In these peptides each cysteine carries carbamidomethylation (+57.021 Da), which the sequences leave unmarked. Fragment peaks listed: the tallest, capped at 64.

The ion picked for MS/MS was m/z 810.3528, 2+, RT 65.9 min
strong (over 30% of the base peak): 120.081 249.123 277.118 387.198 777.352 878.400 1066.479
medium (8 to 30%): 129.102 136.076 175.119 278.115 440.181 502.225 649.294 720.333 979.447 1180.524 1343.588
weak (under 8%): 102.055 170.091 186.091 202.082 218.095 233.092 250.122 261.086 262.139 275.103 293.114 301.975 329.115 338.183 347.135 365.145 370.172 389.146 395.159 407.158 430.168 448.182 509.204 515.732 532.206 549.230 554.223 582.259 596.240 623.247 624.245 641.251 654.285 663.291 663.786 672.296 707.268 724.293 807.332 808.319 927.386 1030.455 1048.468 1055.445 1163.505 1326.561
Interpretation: FEYNSTTGAFDPDR
Probability: 99%
Mods: none; Calculated mass: 1618.6900 Da; Bonds covered: 11 of 13; Residues the ladder does not order: F1-E2, P12-D13
Ions assigned: immonium E at 102.055 | immonium F at 120.081 | immonium Y at 136.076 | y1 at 175.119 | internal NS at 202.082 | a2 at 249.123 | internal EY-H2O at 275.103 | b2 at 277.118 | internal YN at 278.115 | internal EY at 293.114 | internal YNS-H2O at 347.135 | internal YNS at 365.145 | y3-NH3 at 370.172 | y3 at 387.198 | internal EYN-H2O at 389.146 | internal EYN at 407.158 | b3 at 440.181 | y4 at 502.225 | b4 at 554.223 | b5-H2O at 623.247 | b5 at 641.251 | y5 at 649.294 | y12-H2O++ at 663.291 | y12-NH3++ at 663.786 | y12++ at 672.296 | y6 at 720.333 | b6-H2O at 724.293 | y7 at 777.352 | y8 at 878.400 | y9 at 979.447 | y10-H2O at 1048.468 | y10 at 1066.479 | y11-NH3 at 1163.505 | y11 at 1180.524 | y12-NH3 at 1326.561 | y12 at 1343.588

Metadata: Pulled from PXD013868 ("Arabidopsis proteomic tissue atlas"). In terms of species, the sample is from Arabidopsis thaliana. Sample conditions: strain: Columbia-0; genotype: wild type. Peptides were generated by digestion with trypsin. Spectra were acquired by HCD fragmentation; the instrument was Q Exactive HF.